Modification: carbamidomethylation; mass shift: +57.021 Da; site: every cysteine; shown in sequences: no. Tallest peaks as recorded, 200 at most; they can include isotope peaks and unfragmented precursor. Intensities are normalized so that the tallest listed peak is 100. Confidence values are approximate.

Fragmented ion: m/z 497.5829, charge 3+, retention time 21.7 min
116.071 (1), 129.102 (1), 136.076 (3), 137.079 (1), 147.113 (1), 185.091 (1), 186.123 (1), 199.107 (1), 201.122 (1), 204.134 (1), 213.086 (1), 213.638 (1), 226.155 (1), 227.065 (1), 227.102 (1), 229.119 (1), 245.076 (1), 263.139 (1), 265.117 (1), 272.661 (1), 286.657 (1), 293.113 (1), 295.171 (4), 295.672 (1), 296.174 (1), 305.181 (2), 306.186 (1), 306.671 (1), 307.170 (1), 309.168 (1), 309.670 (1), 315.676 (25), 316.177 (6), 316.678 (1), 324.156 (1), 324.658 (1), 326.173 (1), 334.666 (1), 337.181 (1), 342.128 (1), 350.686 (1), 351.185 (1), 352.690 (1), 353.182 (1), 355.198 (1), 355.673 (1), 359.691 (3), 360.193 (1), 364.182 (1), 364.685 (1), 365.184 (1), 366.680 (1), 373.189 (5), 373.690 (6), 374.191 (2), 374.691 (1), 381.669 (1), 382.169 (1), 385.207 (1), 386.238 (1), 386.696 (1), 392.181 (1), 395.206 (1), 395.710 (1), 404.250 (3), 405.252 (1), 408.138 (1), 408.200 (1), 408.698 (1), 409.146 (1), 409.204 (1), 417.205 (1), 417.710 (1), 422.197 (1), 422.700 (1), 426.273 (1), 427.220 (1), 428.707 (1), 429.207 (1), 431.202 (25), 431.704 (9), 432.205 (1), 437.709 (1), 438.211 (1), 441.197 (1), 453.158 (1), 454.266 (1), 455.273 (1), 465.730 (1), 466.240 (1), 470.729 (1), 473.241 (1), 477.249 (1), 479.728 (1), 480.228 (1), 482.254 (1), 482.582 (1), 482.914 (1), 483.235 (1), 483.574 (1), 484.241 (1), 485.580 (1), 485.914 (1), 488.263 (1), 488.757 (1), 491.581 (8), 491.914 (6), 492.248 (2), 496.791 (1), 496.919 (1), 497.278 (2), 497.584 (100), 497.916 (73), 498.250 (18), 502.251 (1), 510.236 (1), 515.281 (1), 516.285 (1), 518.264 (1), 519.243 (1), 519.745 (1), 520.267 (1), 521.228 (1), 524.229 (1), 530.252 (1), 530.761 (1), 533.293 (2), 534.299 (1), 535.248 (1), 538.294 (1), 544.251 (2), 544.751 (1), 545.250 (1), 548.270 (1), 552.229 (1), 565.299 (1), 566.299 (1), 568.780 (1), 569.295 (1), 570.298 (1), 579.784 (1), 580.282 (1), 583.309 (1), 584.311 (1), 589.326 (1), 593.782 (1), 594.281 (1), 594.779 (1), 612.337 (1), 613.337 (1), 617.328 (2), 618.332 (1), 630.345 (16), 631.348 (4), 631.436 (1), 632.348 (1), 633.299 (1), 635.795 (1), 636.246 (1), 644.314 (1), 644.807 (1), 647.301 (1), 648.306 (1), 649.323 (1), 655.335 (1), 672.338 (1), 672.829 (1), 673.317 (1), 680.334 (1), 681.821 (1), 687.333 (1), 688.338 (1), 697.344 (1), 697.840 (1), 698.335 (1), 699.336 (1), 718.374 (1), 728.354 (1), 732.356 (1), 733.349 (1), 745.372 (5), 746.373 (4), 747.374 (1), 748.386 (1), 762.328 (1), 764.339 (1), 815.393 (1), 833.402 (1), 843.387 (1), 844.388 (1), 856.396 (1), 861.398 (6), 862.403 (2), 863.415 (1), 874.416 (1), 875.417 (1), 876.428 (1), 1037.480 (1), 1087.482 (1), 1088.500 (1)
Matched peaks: precursor^3 = 497.584 | precursor^3 iso1 = 497.916 | b7^2 = 431.202 | y6^2 = 315.676 | precursor^3 iso2 = 498.250 | y6 = 630.345 | b7^2 iso1 = 431.704 | precursor-H2O^3 = 491.581 | precursor-H2O^3 iso1 = 491.914 | y6^2 iso1 = 316.177 | b7 = 861.398 | b6^2 = 373.690 | y7^2 = 373.189 | y7 = 745.372 | y6 iso1 = 631.348 | y7 iso1 = 746.373 | Imm-Y = 136.076 | y4 = 404.250 | y5 = 533.293 | b7 iso1 = 862.403 | y3 = 305.181 | b6^2 iso1 = 374.191 | b9^2 = 544.251 | b5 = 617.328 | precursor-H2O^3 iso2 = 492.248 | y8 = 874.416 | b4 = 454.266 | b7^2 iso2 = 432.205 | b5^2 = 309.168 | b7-H2O^2 = 422.197 | b8^2 = 479.728 | b9^2 iso1 = 544.751 | y9^2 = 519.243 | y2 = 204.134 | y7 iso2 = 747.374 | b2 = 226.155 | y12^2 = 697.344 | b10^2 = 593.782 | y6^2 iso2 = 316.678 | internal-YE = 293.113 | y8^2 = 437.709 | y1-H2O = 129.102 | b6-H2O^2 = 364.685 | b7-H2O^2 iso1 = 422.700 | y8 iso1 = 875.417 | internal-YED = 408.138 | internal-PE = 227.102 | y6-H2O^2 = 306.671 | b7-H2O = 843.387 | y5 iso1 = 534.299 | b5 iso1 = 618.332 | b3 = 355.198 | y9^2 iso1 = 519.745 | internal-ED = 245.076 | y12^2 iso1 = 697.840 | b8^2 iso1 = 480.228 | y4 iso1 = 405.252 | b11^2 = 644.314 | y6 iso2 = 632.348 | y5-H2O = 515.281 | y8-H2O^2 = 428.707 | b10^2 iso1 = 594.281 | b5^2 iso1 = 309.670 | y6-H2O = 612.337 | y7-H2O^2 = 364.182 | y1 = 147.113 | b4 iso1 = 455.273 | y8-H2O = 856.396 | y8^2 iso1 = 438.211 | internal-ED-H2O = 227.065 | internal-EDP = 342.128 | a4 = 426.273 | y3 iso1 = 306.186 | internal-PEV = 326.173 | internal-YE-CO = 265.117 | b6-H2O = 728.354 | b7-H2O iso1 = 844.388 | internal-PEVT = 427.220 | Imm-Y iso1 = 137.079 | b6-H2O^2 iso1 = 365.184 | internal-DP-CO = 185.091 | y8-H2O^2 iso1 = 429.207 | y6-H2O^2 iso1 = 307.170 | b6^2 iso2 = 374.691 | b10^2 iso2 = 594.779 | y9-H2O^2 = 510.236 | b9-H2O^2 = 535.248 | y12-H2O^2 = 688.338 | internal-DPEV = 441.197 | y4-H2O = 386.238 | b9^2 iso2 = 545.250 | b8-H2O^2 = 470.729 | y2-H2O = 186.123 | y9 = 1037.480 | internal-EVYE = 521.228 | internal-DP = 213.086 | internal-PEVTG = 484.241 | internal-PE-CO = 199.107 | y11^2 = 633.299 | y10^2 = 568.780 | internal-EVY = 392.181 | internal-VY = 263.139 | internal-VT = 201.122 | y6-H2O iso1 = 613.337 | b11-NH3^2 = 635.795 | a7 = 833.402 | internal-EV = 229.119 | y8 iso2 = 876.428 | y5-H2O iso1 = 516.285
Sequences that fit:
* PKEVYEDPEVTGK: near certain
Modifications: none
Monoisotopic mass: 1489.7300 Da
Mass error: -2.1 ppm
Share of listed intensity explained: 92%
Bond coverage: 12 of 12

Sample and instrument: The sample: run type: standard. Peptide fragmentation: HCD. The peptides are synthetic standards.